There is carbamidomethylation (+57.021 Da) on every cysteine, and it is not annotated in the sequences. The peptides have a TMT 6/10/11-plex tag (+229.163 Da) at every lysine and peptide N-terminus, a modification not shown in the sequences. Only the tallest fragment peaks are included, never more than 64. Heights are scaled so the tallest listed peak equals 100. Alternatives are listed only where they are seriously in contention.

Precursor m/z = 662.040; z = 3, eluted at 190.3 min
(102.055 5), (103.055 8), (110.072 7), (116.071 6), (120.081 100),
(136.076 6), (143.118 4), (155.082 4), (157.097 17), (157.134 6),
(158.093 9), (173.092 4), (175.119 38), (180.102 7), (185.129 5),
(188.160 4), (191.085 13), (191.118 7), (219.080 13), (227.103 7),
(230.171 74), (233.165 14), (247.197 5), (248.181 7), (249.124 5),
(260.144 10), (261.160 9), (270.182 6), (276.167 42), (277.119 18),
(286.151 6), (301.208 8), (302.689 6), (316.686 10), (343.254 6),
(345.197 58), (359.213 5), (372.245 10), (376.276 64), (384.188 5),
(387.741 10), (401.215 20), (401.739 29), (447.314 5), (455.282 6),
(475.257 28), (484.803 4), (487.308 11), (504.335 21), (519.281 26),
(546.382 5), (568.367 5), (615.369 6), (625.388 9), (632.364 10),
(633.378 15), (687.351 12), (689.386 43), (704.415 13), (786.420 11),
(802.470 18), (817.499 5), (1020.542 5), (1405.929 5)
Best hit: AAM(ox)IGIM(ox)AFLAEQK
Estimated confidence: 99%
PTMs: oxidation on M3 and oxidation on M7
Elemental formula: C83[13C]8H152N18[15N]2O24S2
Calculated monoisotopic mass: 1983.0939 Da
Intensity explained: 47%
Bonds covered: 12 of 13
Peak annotations:
(102.055 5) imm(E), (103.055 8) unassigned, (110.072 7) unassigned, (116.071 6) unassigned, (120.081 100) imm(F),
(136.076 6) unassigned, (143.118 4) unassigned, (155.082 4) unassigned, (157.097 17) unassigned, (157.134 6) unassigned,
(158.093 9) unassigned, (173.092 4) unassigned, (175.119 38) unassigned, (180.102 7) unassigned, (185.129 5) unassigned,
(188.160 4) unassigned, (191.085 13) unassigned, (191.118 7) unassigned, (219.080 13) unassigned, (227.103 7) unassigned,
(230.171 74) whole tag, (233.165 14) unassigned, (247.197 5) unassigned, (248.181 7) unassigned, (249.124 5) unassigned,
(260.144 10) unassigned, (261.160 9) unassigned, (270.182 6) unassigned, (276.167 42) unassigned, (277.119 18) unassigned,
(286.151 6) unassigned, (301.208 8) b1, (302.689 6) unassigned, (316.686 10) unassigned, (343.254 6) unassigned,
(345.197 58) unassigned, (359.213 5) unassigned, (372.245 10) b2, (376.276 64) y1, (384.188 5) unassigned,
(387.741 10) unassigned, (401.215 20) unassigned, (401.739 29) unassigned, (447.314 5) unassigned, (455.282 6) b3-CH4SO,
(475.257 28) unassigned, (484.803 4) unassigned, (487.308 11) y2-NH3, (504.335 21) y2, (519.281 26) b3,
(546.382 5) unassigned, (568.367 5) b4-CH4SO, (615.369 6) y3-H2O, (625.388 9) b5-CH4SO, (632.364 10) b4,
(633.378 15) y3, (687.351 12) unassigned, (689.386 43) b5, (704.415 13) y4, (786.420 11) unassigned,
(802.470 18) b6, (817.499 5) y5, (1020.542 5) b8, (1405.929 5) unassigned

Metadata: The biological material was derived from Emiliania huxleyi. Digestion enzyme: trypsin. Precursors were fragmented using HCD; instrument: Q Exactive HF.